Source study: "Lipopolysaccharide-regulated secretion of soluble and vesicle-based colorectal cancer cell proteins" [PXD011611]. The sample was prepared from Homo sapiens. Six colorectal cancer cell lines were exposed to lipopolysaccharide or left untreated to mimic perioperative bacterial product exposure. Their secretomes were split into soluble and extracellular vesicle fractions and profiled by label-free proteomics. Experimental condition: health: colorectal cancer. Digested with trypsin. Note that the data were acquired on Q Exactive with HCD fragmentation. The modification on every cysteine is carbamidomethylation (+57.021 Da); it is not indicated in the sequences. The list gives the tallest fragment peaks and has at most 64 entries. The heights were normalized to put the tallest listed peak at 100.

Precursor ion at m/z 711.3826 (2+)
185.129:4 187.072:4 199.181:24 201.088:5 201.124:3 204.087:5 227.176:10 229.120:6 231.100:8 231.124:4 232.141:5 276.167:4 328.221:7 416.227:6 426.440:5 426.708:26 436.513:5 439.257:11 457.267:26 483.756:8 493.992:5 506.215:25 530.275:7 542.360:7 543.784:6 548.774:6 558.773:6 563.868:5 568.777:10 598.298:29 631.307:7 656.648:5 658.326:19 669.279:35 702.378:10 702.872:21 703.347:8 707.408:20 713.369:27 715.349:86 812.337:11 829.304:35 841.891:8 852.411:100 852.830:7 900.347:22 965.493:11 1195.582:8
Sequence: LLTEIHGGAGGPSGR (0.99)
Molecular formula: C60H100N20O20 | Calculated mass: 1420.7423 Da | Explained intensity: 60% | Bonds covered: 9 of 14 | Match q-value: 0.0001 | Source protein: Ubiquitin-conjugating enzyme E2 S (UBE2S, Q16763) | Residues: 150-164 | Measured neutral mass: 1420.751 Da
What each peak is: y2+ = 232.141, y4+ = 416.227, y6+ = 530.275, y8+ = 658.326, y9+ = 715.349, y10+ = 852.411, y10++ = 426.708, y11+ = 965.493, y13+ = 1195.582, y13++ = 598.298, b2+ = 227.176, b3+ = 328.221, b4+ = 457.267, b6+ = 707.408, b4-H2O+ = 439.257, a2+ = 199.181, p-H2O++ = 702.378, p-NH3++ = 702.872, int(TE) = 231.100